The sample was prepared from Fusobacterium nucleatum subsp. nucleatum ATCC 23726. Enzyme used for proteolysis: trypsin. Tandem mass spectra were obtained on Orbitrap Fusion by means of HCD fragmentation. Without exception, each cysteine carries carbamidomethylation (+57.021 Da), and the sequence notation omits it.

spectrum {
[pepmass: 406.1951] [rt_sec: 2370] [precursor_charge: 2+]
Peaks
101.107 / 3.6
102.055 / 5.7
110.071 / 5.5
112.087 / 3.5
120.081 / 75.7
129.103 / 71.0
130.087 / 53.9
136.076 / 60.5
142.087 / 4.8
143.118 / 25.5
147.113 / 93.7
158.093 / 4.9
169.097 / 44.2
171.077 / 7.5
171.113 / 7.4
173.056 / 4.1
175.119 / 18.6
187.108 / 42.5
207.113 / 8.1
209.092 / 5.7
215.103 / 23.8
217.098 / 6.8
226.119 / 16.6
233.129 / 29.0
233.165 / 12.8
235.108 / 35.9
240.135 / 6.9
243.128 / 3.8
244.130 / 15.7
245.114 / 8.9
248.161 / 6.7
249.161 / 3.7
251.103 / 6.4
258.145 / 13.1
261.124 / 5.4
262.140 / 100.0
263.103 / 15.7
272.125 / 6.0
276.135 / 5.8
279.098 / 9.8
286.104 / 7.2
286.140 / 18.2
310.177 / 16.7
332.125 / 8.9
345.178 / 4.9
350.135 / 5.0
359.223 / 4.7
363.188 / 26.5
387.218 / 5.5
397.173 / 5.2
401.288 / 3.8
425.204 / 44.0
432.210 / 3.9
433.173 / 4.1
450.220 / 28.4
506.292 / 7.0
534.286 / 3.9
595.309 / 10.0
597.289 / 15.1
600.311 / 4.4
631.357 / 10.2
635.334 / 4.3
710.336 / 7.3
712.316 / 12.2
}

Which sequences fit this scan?
VDFSTDK [high, 99%]

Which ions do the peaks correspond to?
147.113 [y1 +K]; 262.140 [y2 +D]; 363.188 [y3 +T]; 450.220 [y4 +S]; 597.289 [y5 +F]; 712.316 [y6 +D]; 215.103 [b2 +VD]; 129.103 [y1-H2O]; 130.087 [y1-NH3]; 244.130 [y2-H2O]; 245.114 [y2-NH3]; 345.178 [y3-H2O]; 432.210 [y4-H2O]; 217.098 [y4-NH3 2+]; 187.108 [a2]; 207.113 [internal FS-CO]; 235.108 [internal FS]; 263.103 [internal DF]; 332.125 [internal DFS-H2O]; 350.135 [internal DFS]; 101.107 [Imm-K]; 120.081 [Imm-F]

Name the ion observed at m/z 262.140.
m/z 262.140, ion y2, the last 2 residues (DK), charge 1+.